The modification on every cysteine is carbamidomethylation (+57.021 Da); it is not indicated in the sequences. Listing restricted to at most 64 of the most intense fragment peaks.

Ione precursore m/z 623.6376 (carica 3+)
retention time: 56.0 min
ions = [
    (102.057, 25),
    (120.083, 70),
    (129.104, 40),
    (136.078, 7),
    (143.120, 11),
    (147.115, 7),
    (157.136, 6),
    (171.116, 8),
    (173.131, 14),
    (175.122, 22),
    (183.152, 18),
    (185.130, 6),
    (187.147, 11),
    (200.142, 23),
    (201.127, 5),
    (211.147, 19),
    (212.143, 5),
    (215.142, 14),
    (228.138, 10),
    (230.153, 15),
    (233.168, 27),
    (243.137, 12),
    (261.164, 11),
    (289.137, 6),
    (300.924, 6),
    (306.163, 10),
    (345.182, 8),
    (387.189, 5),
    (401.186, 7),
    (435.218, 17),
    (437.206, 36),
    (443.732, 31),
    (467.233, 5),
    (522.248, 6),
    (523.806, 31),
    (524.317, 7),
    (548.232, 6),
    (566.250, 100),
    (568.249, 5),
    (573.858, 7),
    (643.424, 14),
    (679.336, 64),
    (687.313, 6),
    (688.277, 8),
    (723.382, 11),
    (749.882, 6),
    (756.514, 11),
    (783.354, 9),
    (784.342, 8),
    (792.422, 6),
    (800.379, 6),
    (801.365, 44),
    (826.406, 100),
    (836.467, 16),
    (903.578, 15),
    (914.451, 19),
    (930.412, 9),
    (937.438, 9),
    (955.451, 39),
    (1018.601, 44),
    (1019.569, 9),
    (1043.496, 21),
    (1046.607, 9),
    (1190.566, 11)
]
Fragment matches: 102.057: Imm-E, 120.083: Imm-F, 136.078: Imm-Y, 175.122: y1, 187.147: a2, 200.142: internal NI-CO, 215.142: b2, 228.138: internal NI, 233.168: internal FI-CO, 243.137: internal IE, 261.164: internal FI, 289.137: y2-NH3, 306.163: y2, 401.186: b7++, 437.206: y3, 467.233: b4, 522.248: b9++, 566.250: y4, 679.336: y5, 687.313: b6, 783.354: b7-H2O, 784.342: b7-NH3, 801.365: b7, 826.406: y6, 914.451: b8, 937.438: y7-H2O, 955.451: y7, 1043.496: b9, 1190.566: b10
Hits:
#1 LTN[Deamidated]HGYNIEFIEMMR (high, 95%)
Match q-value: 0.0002

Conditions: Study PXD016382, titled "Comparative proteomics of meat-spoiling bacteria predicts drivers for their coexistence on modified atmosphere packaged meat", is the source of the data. Conditions of this sample: material: bacterial cells; medium: meat simulation medium; time: exponential growth phase. The digestion used trypsin. Spectra from Q Exactive HF-X, fragmentation method HCD.